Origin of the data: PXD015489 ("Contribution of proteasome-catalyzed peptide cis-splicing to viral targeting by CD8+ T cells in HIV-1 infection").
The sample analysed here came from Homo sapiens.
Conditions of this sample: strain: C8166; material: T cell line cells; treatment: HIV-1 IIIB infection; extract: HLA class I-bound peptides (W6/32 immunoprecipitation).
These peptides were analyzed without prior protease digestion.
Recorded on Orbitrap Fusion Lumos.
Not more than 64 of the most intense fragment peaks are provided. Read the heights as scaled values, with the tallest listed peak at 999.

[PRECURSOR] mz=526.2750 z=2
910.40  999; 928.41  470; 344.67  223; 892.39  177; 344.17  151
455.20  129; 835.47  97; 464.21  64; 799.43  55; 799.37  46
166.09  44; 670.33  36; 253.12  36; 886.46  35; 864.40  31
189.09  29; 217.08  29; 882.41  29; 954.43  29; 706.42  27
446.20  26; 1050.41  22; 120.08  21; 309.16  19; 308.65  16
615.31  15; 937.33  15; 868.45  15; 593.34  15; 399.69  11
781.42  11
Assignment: SEELRLASF (confidence 90%)
Mods: none; Formula: C46H74N12O16; Calculated monoisotopic mass: 1050.5346 Da; Cleavages seen: 6 of 8; Protein match: Baculoviral IAP repeat-containing protein 7 (BIRC7, Q96CA5); Residues: 86-94; Precursor neutral mass: 1050.535 Da; Residues whose order the peaks leave open: S1-E2, L6-A7
Peaks accounted for: 120.08 (immonium F), 166.09 (y1), 189.09 (a2), 217.08 (b2), 253.12 (y2), 593.34 (y5), 615.31 (b5), 706.42 (y6), 781.42 (b7-H2O), 799.43 (b7), 835.47 (y7), 868.45 (b8-H2O), 886.46 (b8)